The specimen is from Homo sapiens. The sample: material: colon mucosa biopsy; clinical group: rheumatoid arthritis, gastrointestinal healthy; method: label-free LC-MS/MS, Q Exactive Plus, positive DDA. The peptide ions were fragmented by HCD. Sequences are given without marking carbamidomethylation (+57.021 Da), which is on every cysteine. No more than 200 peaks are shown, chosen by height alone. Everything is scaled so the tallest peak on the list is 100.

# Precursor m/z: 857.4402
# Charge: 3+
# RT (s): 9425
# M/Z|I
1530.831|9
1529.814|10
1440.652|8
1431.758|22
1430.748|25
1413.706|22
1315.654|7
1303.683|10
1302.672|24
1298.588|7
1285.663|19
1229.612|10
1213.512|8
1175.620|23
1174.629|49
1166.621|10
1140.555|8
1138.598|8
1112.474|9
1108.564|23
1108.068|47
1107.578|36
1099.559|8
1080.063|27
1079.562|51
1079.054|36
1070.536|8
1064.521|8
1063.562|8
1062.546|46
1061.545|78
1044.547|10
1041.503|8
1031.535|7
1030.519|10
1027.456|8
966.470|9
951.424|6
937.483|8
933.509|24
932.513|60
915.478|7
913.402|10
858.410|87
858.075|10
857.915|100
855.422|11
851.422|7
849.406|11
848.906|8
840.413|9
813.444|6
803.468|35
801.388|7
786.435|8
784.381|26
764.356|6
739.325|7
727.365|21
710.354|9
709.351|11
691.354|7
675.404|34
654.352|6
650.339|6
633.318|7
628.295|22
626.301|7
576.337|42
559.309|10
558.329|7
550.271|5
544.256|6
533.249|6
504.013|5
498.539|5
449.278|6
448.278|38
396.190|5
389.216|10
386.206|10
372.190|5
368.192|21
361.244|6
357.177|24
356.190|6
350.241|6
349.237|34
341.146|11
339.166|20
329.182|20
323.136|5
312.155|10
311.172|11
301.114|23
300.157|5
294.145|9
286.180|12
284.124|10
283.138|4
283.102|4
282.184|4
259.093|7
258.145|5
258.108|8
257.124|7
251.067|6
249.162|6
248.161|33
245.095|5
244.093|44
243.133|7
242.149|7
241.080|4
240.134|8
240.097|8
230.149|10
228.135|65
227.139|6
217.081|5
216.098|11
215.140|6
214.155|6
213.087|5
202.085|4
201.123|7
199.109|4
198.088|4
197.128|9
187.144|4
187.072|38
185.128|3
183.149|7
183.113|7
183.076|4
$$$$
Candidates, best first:
  LGGEGPGESEKVQQLEEQVQSLTK | 0.99
Modifications: none
Molecular formula: C108H180N30O42
Theoretical neutral mass: 2569.2871 Da
Explained intensity: 61%
Backbone bonds with an ion: 18 of 23
Protein: EMILIN-1 (EMILIN1, Q9Y6C2)
Residues the ladder does not order: L1-G3, G7-E8, S9-E10, T23-K24
Marked peaks: 248.161 -> y2; 361.244 -> y3; 448.278 -> y4; 576.337 -> y5; 675.404 -> y6; 803.468 -> y7; 932.513 -> y8; 1061.545 -> y9; 1174.629 -> y10; 1302.672 -> y11; 1430.748 -> y12; 1529.814 -> y13; 937.483 -> y16(2+); 1030.519 -> y18(2+); 1079.054 -> y19(2+); 1107.578 -> y20(2+); 228.135 -> b3; 357.177 -> b4; 913.402 -> b10; 1041.503 -> b11; 1140.555 -> b12; 230.149 -> y2-18; 558.329 -> y5-18; 559.309 -> y5-17; 786.435 -> y7-17; 915.478 -> y8-17; 1285.663 -> y11-17; 1413.706 -> y12-17; 1070.536 -> y19-17(2+); 339.166 -> b4-18; 396.190 -> b5-18; 550.271 -> b7-18; 626.301 -> b13-17(2+); 329.182 -> a4; 851.422 -> parent-18(3+); 183.113 -> int SL-18; 187.072 -> int GE; 187.144 -> int LT-28; 197.128 -> int LT-18; 198.088 -> int QS-18; 201.123 -> int SL; 214.155 -> int QL-28; 215.140 -> int LT; 216.098 -> int QS; 217.081 -> int ES; 240.097 -> int EQ-18; 240.134 -> int EK-18; 241.080 -> int EE-18; 242.149 -> int QL; 243.133 -> int LE; 244.093 -> int GGE; 257.124 -> int QQ; 258.108 -> int EQ; 258.145 -> int EK; 259.093 -> int EE; 284.124 -> int EGP; 301.114 -> int GGEG; 341.146 -> int GEGP; 356.190 -> int VQQ; 628.295 -> int PGESEK; 245.095 -> int GGE iso1; 249.162 -> y2 iso1; 449.278 -> y4 iso1; 933.509 -> y8 iso1; 1062.546 -> y9 iso1; 1079.562 -> y19(2+) iso1; 1080.063 -> y19(2+) iso2; 1303.683 -> y11 iso1; 1431.758 -> y12 iso1